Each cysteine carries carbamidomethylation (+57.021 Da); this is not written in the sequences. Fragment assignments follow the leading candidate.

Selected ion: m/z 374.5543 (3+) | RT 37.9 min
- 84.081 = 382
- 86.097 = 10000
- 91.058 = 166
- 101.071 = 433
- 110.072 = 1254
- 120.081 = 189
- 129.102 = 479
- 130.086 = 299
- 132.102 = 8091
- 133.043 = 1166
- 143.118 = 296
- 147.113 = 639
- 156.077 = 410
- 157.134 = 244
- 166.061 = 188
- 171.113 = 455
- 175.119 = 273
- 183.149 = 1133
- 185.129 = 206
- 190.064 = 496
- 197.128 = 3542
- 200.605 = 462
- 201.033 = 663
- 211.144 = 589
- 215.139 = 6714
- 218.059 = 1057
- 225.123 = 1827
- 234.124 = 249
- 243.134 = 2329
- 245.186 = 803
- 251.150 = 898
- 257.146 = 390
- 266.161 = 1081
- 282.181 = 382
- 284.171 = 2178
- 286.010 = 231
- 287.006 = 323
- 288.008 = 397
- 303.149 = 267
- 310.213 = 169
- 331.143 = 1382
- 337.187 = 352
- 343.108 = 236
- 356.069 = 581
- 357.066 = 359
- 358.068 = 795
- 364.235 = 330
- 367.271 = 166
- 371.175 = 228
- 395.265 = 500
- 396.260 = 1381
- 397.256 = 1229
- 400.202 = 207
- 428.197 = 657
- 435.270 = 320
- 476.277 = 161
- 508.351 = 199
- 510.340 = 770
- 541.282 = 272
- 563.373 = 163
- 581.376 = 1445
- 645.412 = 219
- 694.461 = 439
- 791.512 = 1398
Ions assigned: y1+ at 147.113; y2+ at 284.171; y3+ at 397.256; y4+ at 510.340; y5+ at 581.376; y6+ at 694.461; y7+ at 791.512; y7++ at 396.260; y8++ at 476.277; b2+ at 171.113; b3+ at 331.143; b4+ at 428.197; b5+ at 541.282; y1-H2O+ at 129.102; y1-NH3+ at 130.086; y2-H2O+ at 266.161; a2+ at 143.118; a3+ at 303.149; a4+ at 400.202; PLA internal at 282.181; IIH internal at 364.235; CPL internal at 371.175; PLAI internal at 395.265; AIIH internal at 435.270; PLAII internal at 508.351; PLAIIH internal at 645.412; Imm-K-NH3 at 84.081; Imm-L/I at 86.097; Imm-H at 110.072; Imm-C(cam) at 133.043
Rank 1: LGCPLAIIHK (very strong)
Modified residues: only the fixed ones | Monoisotopic mass: 1120.6427 Da | Backbone bonds with an ion: 8 of 9 | Source protein: Ribose-phosphate pyrophosphokinase (prs, Q0RCC1) | Organism: Frankia alni | Order not shown by the fragments: L1-G2

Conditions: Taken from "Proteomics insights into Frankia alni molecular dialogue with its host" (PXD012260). Source organism: Frankia alni ACN14a. Sample details: strain: ACN14a. Cleavage enzyme: trypsin. The peptides were measured on Q Exactive.